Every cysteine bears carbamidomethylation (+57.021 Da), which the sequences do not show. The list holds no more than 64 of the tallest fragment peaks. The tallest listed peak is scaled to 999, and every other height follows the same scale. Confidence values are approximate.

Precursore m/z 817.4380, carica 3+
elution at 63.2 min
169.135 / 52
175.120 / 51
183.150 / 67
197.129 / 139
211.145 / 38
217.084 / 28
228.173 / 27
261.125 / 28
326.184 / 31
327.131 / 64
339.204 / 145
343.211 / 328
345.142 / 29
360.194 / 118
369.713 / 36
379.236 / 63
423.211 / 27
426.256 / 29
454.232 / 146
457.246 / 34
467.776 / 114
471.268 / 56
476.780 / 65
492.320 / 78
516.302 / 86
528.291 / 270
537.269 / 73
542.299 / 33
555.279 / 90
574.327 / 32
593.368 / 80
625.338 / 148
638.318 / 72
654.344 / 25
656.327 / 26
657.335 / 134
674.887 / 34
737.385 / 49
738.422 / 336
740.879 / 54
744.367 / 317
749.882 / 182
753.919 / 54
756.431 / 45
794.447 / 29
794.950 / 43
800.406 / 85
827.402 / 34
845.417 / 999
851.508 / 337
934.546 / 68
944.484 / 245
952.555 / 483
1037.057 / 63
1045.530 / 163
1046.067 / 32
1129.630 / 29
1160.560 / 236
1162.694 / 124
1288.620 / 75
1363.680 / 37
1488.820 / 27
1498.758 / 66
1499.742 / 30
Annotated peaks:
y_1: 175.120
y_3: 343.211
y_4: 471.268
y_5: 528.291
y_6: 657.335
y_7: 744.367
y_8: 845.417
y_8 2+: 423.211
y_9: 944.484
y_10: 1045.530
y_11: 1160.560
y_12: 1288.620
y_14: 1498.758
y_14 2+: 749.882
y_15 2+: 800.406
y_20 2+: 1046.067
b_2: 197.129
b_3: 360.194
b_4: 457.246
b_6: 625.338
b_7: 738.422
b_8: 851.508
b_9: 952.555
b_11: 1162.694
y_3-NH3: 326.184
y_8-H2O: 827.402
y_14-H2O 2+: 740.879
y_20-H2O 2+: 1037.057
b_9-H2O: 934.546
b_14-H2O: 1488.820
a_2: 169.135
internal-PL-CO: 183.150
internal-PL: 211.145
internal-DT: 217.084
internal-YP: 261.125
internal-QDT-H2O: 327.131
internal-PLQ: 339.204
internal-QDT: 345.142
internal-PPAI: 379.236
internal-PLQD: 454.232
internal-PPAII: 492.320
internal-PLQDT: 555.279
internal-PPAIIT: 593.368
Top candidate: PVYPPAIITPLQDTVTSEGQPAR (confidence 0.99)
Protein: Titin (TTN, Q8WZ42)
Location: 3341-3363
Observed mass: 2449.292 Da
Order not fixed by the main ion series: P1-V2, P5-A6, P10-L11, P21-A22

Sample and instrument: The sample is from Homo sapiens. Sample conditions: clinical group: histologically normal; time: adult; material: heart; extract: basic reversed-phase peptide fractionation; method: basic reversed-phase fractionation, LTQ Orbitrap Velos; fraction: 13. Ion dissociation was performed by HCD.